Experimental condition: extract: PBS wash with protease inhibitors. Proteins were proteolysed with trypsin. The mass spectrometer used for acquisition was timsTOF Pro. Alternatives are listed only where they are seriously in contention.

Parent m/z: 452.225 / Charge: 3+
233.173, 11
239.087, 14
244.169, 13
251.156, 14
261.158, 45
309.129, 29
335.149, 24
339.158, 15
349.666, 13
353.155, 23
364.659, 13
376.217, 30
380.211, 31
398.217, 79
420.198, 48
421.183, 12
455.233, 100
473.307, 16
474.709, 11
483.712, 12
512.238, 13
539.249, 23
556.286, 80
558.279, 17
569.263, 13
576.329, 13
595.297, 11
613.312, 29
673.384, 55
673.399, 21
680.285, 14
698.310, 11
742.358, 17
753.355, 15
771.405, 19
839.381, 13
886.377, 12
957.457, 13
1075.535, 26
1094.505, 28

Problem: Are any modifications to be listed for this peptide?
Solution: None to report.

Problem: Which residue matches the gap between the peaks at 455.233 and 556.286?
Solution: They sit 101.053 apart, and that matches threonine (T) (residue mass 101.048).

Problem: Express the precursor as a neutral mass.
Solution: Using (m/z − 1.00728) × 3, the mass is 1353.653 Da.

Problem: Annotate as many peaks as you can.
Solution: {"455.233": "y_5", "556.286": "y_6 +T", "742.358": "y_7 +W", "261.158": "b_2 +FI", "398.217": "b_3 +H", "613.312": "b_5 +TN", "957.457": "b_8 +WTG", "1094.505": "b_9 +H", "539.249": "y_6-NH3", "839.381": "y_8-NH3", "420.198": "y_8-NH3^2+", "380.211": "b_3-H2O", "595.297": "b_5-H2O", "309.129": "internal GHGG", "353.155": "internal HTN"}

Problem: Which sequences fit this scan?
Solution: FIHTNWTGHGGK
Match probability: 99%

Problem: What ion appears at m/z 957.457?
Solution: m/z 957.457 is assigned as b_8, that is, the first 8 residues (FIHTNWTG), charge 1+.

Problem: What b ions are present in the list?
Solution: b2, b3, b5, b8 and b9.

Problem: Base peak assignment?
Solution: m/z 455.233 corresponds to y_5, i.e. the last 5 residues (GHGGK), charge 1+.